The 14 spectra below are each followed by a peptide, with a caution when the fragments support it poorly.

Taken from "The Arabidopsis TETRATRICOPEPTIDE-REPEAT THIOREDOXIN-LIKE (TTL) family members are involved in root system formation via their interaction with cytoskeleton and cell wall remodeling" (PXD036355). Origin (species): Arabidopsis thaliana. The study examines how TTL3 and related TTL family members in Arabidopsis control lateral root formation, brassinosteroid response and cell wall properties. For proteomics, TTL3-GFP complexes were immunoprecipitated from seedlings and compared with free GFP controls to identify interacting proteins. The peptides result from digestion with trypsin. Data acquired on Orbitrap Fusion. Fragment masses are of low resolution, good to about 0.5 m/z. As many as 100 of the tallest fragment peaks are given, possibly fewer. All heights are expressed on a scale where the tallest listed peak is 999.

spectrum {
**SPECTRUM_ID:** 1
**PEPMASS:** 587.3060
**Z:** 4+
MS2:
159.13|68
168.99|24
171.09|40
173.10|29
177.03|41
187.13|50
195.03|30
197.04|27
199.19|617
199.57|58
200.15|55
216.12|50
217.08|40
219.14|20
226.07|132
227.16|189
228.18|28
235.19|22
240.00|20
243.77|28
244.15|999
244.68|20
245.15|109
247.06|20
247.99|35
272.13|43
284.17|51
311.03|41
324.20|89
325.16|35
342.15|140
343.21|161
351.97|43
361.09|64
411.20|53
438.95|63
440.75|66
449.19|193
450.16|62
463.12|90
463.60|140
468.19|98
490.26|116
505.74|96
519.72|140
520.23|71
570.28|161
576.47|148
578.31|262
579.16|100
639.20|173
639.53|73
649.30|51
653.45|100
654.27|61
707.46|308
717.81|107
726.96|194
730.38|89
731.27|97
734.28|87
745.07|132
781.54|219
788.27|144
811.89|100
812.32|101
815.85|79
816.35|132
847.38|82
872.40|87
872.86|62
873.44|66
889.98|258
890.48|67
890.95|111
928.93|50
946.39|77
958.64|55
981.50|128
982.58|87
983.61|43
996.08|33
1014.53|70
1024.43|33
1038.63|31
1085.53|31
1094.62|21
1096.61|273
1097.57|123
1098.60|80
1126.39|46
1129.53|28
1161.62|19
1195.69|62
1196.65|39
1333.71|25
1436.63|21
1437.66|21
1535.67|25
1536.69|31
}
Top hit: IIGFHGFAGNHVN[+0.9840]SIGAYFVPK, probability 95%
Peak annotations: {"y2": 244.15, "y3": 343.21, "y4": 490.26, "y5": 653.45, "y7": 781.54, "y9": 981.50, "y10": 1096.61, "y11": 1195.69, "y15^2": 788.27, "y17^2": 889.98, "y18^2": 958.64, "y20^3": 707.46, "y21^3": 745.07, "b2": 227.16, "b3": 284.17, "b10": 1014.53, "b11^2": 576.47, "b14^2": 726.96, "b16^2": 812.32, "b17^2": 847.38, "b18^2": 928.93, "b21^3": 734.28, "y2-H2O": 226.07, "b14-H2O^2": 717.81, "a2": 199.19, "y9 13C": 982.58, "y10 13C": 1097.57, "y11 13C": 1196.65}

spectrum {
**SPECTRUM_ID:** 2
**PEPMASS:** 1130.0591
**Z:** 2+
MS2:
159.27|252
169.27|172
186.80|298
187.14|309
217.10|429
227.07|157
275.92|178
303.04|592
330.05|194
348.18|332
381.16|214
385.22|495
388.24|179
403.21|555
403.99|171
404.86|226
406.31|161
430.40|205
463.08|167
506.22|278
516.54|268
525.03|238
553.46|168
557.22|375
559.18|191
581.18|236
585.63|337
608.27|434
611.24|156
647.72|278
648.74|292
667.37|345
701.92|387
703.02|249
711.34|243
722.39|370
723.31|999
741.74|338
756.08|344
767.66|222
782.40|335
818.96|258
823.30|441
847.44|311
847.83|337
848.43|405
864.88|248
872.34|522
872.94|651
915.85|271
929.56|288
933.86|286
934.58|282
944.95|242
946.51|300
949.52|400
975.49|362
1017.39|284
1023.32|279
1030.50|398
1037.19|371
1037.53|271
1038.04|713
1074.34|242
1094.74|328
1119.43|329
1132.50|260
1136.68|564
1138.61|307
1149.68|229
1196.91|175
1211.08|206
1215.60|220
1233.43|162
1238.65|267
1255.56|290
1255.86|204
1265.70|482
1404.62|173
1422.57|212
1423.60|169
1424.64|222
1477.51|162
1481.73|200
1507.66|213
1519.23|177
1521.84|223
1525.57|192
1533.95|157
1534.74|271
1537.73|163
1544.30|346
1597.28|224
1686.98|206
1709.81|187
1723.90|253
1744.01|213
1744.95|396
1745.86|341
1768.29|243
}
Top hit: SVSELPIMHQ[+0.9840]DWLNGKEFK, probability 95%
Peak annotations: {"y5": 608.27, "y6": 722.39, "y9": 1136.68, "y10": 1265.70, "y11^2": 701.92, "y12": 1533.95, "y12^2": 767.66, "y14": 1744.01, "y14^2": 872.34, "y17^2": 1037.19, "b2": 187.14, "b4": 403.21, "b5": 516.54, "b11": 1238.65, "b12": 1424.64, "b13": 1537.73, "y3-NH3": 406.31, "b2-H2O": 169.27, "b4-H2O": 385.22}

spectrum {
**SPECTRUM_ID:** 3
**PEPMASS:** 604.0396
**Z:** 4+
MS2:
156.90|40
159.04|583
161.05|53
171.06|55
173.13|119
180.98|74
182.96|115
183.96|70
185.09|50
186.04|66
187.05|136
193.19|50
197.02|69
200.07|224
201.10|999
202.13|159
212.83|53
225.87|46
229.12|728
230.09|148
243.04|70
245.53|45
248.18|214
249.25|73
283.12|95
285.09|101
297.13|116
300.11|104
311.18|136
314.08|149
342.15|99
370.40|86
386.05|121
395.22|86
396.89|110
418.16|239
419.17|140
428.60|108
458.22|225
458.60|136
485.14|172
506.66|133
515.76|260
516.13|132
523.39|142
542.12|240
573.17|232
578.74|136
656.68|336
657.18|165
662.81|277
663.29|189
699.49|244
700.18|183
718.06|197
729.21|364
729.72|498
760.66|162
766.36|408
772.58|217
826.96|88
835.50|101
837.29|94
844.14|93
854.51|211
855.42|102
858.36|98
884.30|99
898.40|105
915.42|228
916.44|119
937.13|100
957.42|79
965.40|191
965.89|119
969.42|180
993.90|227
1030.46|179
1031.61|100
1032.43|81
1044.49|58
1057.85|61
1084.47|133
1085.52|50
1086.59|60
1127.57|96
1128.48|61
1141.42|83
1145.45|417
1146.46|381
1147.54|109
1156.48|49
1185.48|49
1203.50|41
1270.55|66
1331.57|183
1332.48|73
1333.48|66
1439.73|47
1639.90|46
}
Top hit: VEAQGGK[+57.0215]GANLWDDGSTHDAVTK, probability 70%
Peak annotations: {"y2": 248.18, "y4": 418.16, "y8": 858.36, "y9": 915.42, "y9^2": 458.22, "y10": 1030.46, "y10^2": 515.76, "y11": 1145.45, "y11^2": 573.17, "y12": 1331.57, "y16^2": 844.14, "y18^2": 965.40, "y19^2": 993.90, "y19^3": 662.81, "y20^2": 1057.85, "y21^3": 729.21, "b2": 229.12, "b3": 300.11, "b5": 485.14, "b10": 969.42, "y9-NH3": 898.40, "b9-H2O": 837.29, "a2": 201.10, "b6 or b11^2": 542.12, "imm W": 159.04, "y9 13C": 916.44, "y10 13C": 1031.61, "y11 13C": 1146.46, "y12 13C": 1332.48}

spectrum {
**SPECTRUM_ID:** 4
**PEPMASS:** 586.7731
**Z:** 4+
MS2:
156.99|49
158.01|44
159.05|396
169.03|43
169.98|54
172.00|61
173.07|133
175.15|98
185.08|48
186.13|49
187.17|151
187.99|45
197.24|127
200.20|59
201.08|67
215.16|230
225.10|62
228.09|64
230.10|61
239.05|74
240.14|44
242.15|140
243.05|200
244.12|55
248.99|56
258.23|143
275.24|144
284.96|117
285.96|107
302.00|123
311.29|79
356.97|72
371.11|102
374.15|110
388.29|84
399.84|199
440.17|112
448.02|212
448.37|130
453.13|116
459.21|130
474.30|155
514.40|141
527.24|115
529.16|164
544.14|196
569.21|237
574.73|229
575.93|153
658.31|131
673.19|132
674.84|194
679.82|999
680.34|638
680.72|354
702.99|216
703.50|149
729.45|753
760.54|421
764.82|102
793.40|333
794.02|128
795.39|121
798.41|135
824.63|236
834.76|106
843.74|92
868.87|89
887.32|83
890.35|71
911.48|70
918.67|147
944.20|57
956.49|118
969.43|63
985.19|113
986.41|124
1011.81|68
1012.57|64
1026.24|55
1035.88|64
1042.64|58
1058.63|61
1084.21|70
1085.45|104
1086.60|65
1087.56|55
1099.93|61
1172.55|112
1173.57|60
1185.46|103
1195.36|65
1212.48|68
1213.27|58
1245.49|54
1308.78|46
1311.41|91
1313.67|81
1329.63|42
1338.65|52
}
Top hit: LTAEGGETGAVWDDGSH[+57.0215]DDVKK, probability 40%; alternatively LTAEGGETGAVWDDGSHD[+57.0215]DVKK, probability 15%; alternatively LTAEGGETGAVWDDGSHDD[+57.0215]VKK, probability 15%
Peak annotations under the best match: {"y2": 275.24, "y3": 374.15, "y6": 798.41, "y11^2": 679.82, "y12^2": 729.45, "y14^2": 793.40, "b2": 215.16, "b7": 658.31, "b10": 887.32, "b11": 986.41, "b2-H2O": 197.24, "a2": 187.17, "a3 or y2-NH3": 258.23, "y13^2 or b16-H2O^2": 764.82, "y10 or b12": 1172.55, "imm W": 159.05}

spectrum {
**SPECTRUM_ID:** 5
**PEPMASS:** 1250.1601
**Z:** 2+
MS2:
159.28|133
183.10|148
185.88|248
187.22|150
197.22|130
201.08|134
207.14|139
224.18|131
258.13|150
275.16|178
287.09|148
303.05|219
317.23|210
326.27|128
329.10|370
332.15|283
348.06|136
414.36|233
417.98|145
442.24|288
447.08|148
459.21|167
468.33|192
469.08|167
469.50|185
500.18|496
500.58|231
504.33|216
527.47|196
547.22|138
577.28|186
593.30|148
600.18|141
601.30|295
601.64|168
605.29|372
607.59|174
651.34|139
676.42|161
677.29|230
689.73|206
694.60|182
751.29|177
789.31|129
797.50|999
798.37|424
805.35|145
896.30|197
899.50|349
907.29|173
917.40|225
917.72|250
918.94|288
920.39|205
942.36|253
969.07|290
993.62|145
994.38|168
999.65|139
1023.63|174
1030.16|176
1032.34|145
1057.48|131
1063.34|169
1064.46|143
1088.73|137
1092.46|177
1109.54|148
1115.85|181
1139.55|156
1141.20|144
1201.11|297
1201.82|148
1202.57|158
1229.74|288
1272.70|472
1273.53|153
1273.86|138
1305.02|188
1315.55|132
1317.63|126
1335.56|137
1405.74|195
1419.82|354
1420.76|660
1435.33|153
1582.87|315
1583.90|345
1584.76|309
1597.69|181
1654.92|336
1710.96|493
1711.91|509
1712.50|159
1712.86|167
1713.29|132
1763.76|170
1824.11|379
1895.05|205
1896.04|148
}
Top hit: AGEALYALGAYFATTTTPVTPAK[+57.0215]K, probability 65%; alternatively AGEALYALGAYFATTTTPVTPAKK[+57.0215], probability 10%
Peak annotations under the best match: {"y2": 332.15, "y4": 500.18, "y5": 601.30, "y7": 797.50, "y9": 999.65, "y11": 1201.82, "y12": 1272.70, "y13": 1419.82, "y14": 1582.87, "y16": 1710.96, "y17": 1824.11, "y18": 1895.05, "b3": 258.13, "b4": 329.10, "b5": 442.24, "b6": 605.29, "b7": 676.42, "b8": 789.31, "b10": 917.40, "b10-H2O": 899.50, "a6": 577.28, "y7 13C": 798.37, "y12 13C": 1273.53, "y16 13C": 1711.91, "y18 13C": 1896.04}

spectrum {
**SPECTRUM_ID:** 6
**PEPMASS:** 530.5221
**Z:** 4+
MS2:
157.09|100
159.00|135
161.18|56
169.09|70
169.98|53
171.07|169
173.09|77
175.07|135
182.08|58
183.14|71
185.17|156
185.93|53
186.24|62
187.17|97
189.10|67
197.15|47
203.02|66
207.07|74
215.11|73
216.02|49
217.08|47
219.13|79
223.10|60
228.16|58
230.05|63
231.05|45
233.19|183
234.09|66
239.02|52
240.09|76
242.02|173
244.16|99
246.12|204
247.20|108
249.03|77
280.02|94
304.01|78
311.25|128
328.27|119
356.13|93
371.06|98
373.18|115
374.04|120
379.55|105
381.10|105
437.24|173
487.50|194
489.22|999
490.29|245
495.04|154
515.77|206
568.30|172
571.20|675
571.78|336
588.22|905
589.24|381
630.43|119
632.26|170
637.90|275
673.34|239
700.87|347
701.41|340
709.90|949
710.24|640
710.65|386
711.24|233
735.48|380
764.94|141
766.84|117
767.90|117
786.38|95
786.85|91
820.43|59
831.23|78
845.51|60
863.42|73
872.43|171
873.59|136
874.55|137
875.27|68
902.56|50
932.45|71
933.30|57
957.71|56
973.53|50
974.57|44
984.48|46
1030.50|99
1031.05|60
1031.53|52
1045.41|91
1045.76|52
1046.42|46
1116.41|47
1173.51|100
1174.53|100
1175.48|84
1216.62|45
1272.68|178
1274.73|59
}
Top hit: no reliable match

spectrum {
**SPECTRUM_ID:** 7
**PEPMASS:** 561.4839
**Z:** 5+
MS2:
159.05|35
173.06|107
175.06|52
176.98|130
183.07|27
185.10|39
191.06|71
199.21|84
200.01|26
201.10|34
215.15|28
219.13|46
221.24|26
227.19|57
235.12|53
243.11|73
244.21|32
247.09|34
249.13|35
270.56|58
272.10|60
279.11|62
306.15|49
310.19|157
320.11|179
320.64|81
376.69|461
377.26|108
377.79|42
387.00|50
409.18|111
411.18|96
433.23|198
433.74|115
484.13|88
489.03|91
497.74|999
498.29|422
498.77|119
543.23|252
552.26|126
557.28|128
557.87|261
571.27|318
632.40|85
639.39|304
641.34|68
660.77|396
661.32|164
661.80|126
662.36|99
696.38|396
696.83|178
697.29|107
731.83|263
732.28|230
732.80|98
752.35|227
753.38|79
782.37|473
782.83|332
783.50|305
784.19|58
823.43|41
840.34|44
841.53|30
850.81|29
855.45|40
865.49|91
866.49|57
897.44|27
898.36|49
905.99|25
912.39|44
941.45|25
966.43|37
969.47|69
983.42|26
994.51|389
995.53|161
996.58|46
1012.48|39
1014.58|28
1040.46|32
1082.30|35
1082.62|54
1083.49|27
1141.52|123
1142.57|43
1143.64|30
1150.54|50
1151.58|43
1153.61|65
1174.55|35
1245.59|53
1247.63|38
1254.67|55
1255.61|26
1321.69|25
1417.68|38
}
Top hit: RDHMVLLEFVTAAGITHGMD[+57.0215]ELYK, probability 40%; alternatively RDHMVLLEFVTAAGITHGM[+57.0215]DELYK, probability 20%; alternatively RDHMVLLEFVTAAGITH[+57.0215]GMDELYK, probability 5%
Peak annotations under the best match: {"y2": 310.19, "y4": 552.26, "y6": 855.45, "y7": 912.39, "y9": 1150.54, "y10^2": 632.40, "y11^2": 660.77, "y12^2": 696.38, "y13^2": 731.83, "y14^2": 782.37, "b2": 272.10, "b3": 409.18, "b5": 639.39, "b5^2": 320.11, "b6": 752.35, "b6^2": 376.69, "b7": 865.49, "b7^2": 433.23, "b8": 994.51, "b8^2": 497.74, "b9": 1141.52, "b9^2": 571.27, "b22^2": 1247.63, "y10-H2O": 1245.59, "precursor-H2O^5": 557.87, "b6 13C": 753.38, "b7 13C": 866.49, "b8 13C": 995.53, "b9 13C": 1142.57, "y9 13C": 1151.58}

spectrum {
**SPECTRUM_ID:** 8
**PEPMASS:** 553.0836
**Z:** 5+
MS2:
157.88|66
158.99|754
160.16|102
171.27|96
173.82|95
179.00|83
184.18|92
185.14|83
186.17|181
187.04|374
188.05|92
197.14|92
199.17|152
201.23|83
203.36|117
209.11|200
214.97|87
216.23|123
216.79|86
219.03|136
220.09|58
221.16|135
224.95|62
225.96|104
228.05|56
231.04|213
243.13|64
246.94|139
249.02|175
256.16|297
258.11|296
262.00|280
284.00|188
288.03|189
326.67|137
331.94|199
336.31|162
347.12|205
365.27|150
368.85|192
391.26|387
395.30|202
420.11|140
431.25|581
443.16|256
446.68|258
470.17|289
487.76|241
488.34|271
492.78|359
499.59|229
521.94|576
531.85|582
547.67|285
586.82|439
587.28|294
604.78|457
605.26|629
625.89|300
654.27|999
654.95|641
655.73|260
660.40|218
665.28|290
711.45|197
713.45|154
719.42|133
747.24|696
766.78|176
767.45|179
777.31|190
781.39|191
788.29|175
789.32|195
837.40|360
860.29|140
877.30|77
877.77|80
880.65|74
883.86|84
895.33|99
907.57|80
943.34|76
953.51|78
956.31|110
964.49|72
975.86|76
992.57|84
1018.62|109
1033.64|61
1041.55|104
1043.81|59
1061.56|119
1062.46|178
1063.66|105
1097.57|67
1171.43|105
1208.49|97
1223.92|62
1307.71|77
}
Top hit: VKHW[+15.9949]ITFNEPWVFSHAGYDVGKK, probability 70%
Peak annotations: {"y4": 431.25, "y4^2": 216.23, "y8": 837.40, "y9^2": 487.76, "y10": 1061.56, "y11": 1208.49, "y11^2": 605.26, "y12": 1307.71, "y12^2": 654.27, "y13^2": 747.24, "y15^2": 860.29, "y18^2": 1041.55, "b2": 228.05, "b3": 365.27, "b6": 781.39, "b6^2": 391.26, "b8^2": 521.94, "b9": 1171.43, "b12^2": 777.31, "b3-H2O": 347.12, "imm W": 158.99}

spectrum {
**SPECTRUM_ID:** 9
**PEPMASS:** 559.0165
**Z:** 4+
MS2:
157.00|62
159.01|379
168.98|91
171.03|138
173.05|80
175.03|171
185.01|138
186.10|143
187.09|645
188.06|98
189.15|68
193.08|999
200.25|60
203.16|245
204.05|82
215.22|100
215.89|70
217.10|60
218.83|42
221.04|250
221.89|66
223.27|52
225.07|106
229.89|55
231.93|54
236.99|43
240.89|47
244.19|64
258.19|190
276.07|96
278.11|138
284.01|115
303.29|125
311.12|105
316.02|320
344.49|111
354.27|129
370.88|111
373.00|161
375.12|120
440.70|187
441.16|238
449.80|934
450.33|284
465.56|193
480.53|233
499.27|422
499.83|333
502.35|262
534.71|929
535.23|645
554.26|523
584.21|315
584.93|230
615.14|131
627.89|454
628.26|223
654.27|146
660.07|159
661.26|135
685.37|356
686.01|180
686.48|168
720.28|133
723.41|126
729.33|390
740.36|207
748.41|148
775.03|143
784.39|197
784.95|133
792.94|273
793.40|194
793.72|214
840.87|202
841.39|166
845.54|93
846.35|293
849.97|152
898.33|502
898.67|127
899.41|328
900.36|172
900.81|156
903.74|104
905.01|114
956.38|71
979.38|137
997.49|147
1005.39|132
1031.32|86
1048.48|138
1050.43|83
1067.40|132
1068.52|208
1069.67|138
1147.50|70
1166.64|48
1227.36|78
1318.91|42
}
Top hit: GYGEELGASDSVAVGTADHNRK, probability 99%
Peak annotations: {"y2": 303.29, "y4": 554.26, "y6": 740.36, "y6^2": 370.88, "y7": 841.39, "y8": 898.33, "y8^2": 449.80, "y9": 997.49, "y9^2": 499.27, "y10": 1068.52, "y10^2": 534.71, "y11^2": 584.21, "y12^2": 627.89, "y13^2": 685.37, "y14^2": 729.33, "y16^2": 792.94, "b2": 221.04, "b3": 278.11, "b10": 979.38, "y6-NH3": 723.41, "y10-H2O": 1050.43, "b9-H2O": 846.35, "b12-H2O": 1147.50, "a2": 193.08, "y10 13C": 1069.67}

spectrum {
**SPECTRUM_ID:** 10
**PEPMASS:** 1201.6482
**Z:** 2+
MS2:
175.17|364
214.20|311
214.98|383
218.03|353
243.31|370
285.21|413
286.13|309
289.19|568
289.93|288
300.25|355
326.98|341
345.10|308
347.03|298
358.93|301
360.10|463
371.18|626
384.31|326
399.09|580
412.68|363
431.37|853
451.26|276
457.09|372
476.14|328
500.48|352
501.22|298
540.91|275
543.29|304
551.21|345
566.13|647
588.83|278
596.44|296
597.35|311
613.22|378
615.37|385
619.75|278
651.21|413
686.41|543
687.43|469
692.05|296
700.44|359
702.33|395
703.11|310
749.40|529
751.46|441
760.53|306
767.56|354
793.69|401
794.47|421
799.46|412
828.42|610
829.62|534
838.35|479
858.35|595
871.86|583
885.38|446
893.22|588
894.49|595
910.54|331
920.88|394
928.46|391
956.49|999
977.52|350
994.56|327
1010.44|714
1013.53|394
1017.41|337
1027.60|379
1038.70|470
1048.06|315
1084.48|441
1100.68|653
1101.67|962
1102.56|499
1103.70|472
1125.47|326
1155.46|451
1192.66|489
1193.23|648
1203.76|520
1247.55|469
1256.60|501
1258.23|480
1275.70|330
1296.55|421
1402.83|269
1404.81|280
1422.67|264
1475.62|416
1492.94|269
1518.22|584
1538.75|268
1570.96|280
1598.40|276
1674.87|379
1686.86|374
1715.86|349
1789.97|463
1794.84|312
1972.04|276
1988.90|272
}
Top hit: KAGGGEISQQQATFAQIAAIAAAAK selected as M+1, probability 98%
Peak annotations: {"y2": 218.03, "y3": 289.19, "y4": 360.10, "y5": 431.37, "y7": 615.37, "y8": 686.41, "y9": 799.46, "y23^2": 1101.67, "b5": 371.18, "b7": 613.22, "b8": 700.44, "b9": 828.42, "b10": 956.49, "b11": 1084.48, "b13": 1256.60, "b17": 1715.86, "y7-H2O": 597.35, "b7-NH3": 596.44}

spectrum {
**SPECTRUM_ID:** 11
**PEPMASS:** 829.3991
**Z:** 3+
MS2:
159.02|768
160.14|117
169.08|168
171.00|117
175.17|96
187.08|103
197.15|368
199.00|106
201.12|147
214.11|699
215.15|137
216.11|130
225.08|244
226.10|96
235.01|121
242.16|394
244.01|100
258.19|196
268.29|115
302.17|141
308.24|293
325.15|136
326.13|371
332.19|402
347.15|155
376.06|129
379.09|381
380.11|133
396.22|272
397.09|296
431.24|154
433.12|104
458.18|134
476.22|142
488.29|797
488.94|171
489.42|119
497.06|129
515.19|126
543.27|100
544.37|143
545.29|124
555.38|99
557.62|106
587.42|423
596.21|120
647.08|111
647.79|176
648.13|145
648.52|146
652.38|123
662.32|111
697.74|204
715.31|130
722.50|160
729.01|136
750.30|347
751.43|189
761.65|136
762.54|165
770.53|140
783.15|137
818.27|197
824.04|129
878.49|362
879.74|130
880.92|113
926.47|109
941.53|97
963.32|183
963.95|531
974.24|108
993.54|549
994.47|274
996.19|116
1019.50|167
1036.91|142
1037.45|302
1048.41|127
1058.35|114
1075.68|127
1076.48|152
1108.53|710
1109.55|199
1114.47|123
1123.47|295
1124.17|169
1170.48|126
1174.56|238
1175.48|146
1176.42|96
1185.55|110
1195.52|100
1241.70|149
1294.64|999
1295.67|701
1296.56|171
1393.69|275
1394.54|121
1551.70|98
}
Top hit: QLTAFGSDDGTVWDDGAYVGVK[+57.0215]K, probability 60%; alternatively QLTAFGSDDGTVWDDGAYVGVKK[+57.0215], probability 15%
Peak annotations under the best match: {"y2": 332.19, "y3": 431.24, "y4": 488.29, "y5": 587.42, "y6": 750.30, "y8": 878.49, "y9": 993.54, "y10": 1108.53, "y11": 1294.64, "y11^2": 647.79, "y12": 1393.69, "y14": 1551.70, "y19^2": 1037.45, "y21^2": 1123.47, "b2": 242.16, "b22^2": 1170.48, "b2-NH3": 225.08, "b3-H2O": 325.15, "b3-NH3": 326.13, "b4-H2O": 396.22, "b5-H2O": 543.27, "b12-H2O": 1174.56, "b18-H2O^2": 941.53, "b20-H2O^2": 1019.50, "a2": 214.11, "imm W": 159.02, "y6 13C": 751.43, "y9 13C": 994.47, "y10 13C": 1109.55, "b12-H2O 13C": 1175.48, "y11 13C": 1295.67, "y12 13C": 1394.54}

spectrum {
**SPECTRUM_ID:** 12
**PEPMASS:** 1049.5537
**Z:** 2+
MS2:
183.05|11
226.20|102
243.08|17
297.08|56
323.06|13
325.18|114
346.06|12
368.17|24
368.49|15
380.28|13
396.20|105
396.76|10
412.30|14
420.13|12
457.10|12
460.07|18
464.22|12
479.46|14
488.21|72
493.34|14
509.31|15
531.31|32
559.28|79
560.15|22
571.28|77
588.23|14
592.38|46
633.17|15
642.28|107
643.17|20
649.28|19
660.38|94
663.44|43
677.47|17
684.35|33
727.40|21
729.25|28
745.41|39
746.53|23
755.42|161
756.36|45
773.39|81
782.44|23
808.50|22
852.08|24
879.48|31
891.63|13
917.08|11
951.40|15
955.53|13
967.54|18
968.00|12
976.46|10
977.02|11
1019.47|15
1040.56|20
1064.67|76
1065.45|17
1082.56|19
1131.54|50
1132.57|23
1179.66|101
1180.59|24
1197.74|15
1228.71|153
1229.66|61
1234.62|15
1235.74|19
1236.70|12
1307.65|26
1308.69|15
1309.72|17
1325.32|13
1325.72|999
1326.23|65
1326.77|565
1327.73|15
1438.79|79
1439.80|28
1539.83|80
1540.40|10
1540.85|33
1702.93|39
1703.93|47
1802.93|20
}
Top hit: APQVYTIPPPKEQMAK[+57.0215]DK, probability 25%; alternatively APQVYTIPPPK[+57.0215]EQMAKDK, probability 20%; alternatively APQVYTIPPPKEQM[+57.0215]AKDK, probability 15%; alternatively APQVYTIPPPKEQMAKD[+57.0215]K, probability 10%
Peak annotations under the best match: {"y9": 1131.54, "y10": 1228.71, "y11": 1325.72, "y11^2": 663.44, "y12": 1438.79, "y13": 1539.83, "y14": 1702.93, "y14^2": 852.08, "b3": 297.08, "b4": 396.20, "b5": 559.28, "b6": 660.38, "b7": 773.39, "b9": 967.54, "b10": 1064.67, "y11-H2O": 1307.65, "b6-H2O": 642.28, "b7-H2O": 755.42, "a4": 368.17, "a5": 531.31, "a7": 745.41, "precursor-H2O^2": 1040.56, "b5 13C": 560.15, "b6-H2O 13C": 643.17, "y9 13C": 1132.57, "y10 13C": 1229.66, "y12 13C": 1439.80, "y14 13C": 1703.93}

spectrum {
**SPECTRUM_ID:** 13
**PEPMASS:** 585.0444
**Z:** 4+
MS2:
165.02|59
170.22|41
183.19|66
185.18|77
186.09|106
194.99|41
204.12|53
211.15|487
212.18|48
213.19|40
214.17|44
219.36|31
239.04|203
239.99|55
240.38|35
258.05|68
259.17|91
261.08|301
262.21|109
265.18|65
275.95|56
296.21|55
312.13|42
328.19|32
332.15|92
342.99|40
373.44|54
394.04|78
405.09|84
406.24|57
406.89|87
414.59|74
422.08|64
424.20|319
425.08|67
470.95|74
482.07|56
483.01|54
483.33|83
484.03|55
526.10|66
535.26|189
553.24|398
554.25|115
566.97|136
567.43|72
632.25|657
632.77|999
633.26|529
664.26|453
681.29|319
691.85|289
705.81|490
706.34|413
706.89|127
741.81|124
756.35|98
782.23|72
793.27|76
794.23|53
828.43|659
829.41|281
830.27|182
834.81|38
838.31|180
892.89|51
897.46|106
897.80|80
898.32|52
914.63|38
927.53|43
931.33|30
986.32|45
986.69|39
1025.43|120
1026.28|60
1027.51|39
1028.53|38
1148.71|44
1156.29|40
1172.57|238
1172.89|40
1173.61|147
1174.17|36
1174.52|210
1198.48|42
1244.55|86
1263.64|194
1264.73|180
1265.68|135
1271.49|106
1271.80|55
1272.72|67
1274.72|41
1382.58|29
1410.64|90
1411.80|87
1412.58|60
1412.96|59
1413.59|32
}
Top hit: [+26.0157]-IVKDFREYADFVFQEYGGK, probability 80%
Peak annotations: {"y2": 204.12, "y3": 261.08, "y4": 424.20, "y5": 553.24, "y6": 681.29, "y7": 828.43, "y8": 927.53, "b2": 239.04, "b7": 914.63, "b9": 1148.71, "b10": 1263.64, "b10^2": 632.77, "b11": 1410.64, "b11^2": 705.81, "b14^2": 892.89, "y2-H2O": 186.09, "y5-H2O": 535.26, "y6-NH3": 664.26, "b7-NH3": 897.46, "a2": 211.15, "y4 13C": 425.08, "y5 13C": 554.25, "y7 13C": 829.41, "b10 13C": 1264.73, "b11 13C": 1411.80}

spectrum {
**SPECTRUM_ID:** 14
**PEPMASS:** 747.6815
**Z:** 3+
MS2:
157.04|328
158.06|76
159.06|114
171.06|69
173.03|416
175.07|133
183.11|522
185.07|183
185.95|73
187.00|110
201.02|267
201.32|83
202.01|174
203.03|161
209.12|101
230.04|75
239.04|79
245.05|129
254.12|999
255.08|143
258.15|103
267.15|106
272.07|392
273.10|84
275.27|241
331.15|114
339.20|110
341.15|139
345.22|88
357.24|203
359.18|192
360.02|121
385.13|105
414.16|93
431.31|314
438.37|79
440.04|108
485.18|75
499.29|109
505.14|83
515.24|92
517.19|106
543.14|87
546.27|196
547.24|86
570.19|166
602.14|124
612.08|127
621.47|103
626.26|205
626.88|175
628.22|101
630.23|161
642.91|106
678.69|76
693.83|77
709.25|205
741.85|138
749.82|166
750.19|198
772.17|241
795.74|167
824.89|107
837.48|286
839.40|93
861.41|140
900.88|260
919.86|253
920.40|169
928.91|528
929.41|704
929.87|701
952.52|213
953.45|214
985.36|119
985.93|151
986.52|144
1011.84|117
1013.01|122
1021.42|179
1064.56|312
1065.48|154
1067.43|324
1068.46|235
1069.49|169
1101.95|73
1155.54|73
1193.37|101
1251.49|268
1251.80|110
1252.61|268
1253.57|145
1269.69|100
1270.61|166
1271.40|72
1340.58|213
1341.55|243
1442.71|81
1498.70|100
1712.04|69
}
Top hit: LSAIGGDEGTAW[+15.9949]DDGAYDGVKK, probability 70%
Peak annotations: {"y2": 275.27, "y4": 431.31, "y5": 546.27, "y6": 709.25, "y8": 837.48, "y9": 952.52, "y10": 1067.43, "y11": 1269.69, "y12": 1340.58, "y14": 1498.70, "y14^2": 750.19, "y17^2": 900.88, "y18^2": 928.91, "y19^2": 985.93, "y20^2": 1021.42, "y21^2": 1064.56, "b2": 201.02, "b3": 272.07, "b4": 385.13, "b6": 499.29, "y2-NH3": 258.15, "b2-H2O": 183.11, "b3-H2O": 254.12, "b14-H2O^2": 693.83, "b17-H2O^2": 839.40, "a2": 173.03, "y3-NH3 or a4": 357.24, "y4-NH3 or a5": 414.16, "precursor-H2O^3": 741.85, "y5 13C": 547.24, "y10 13C": 1068.46}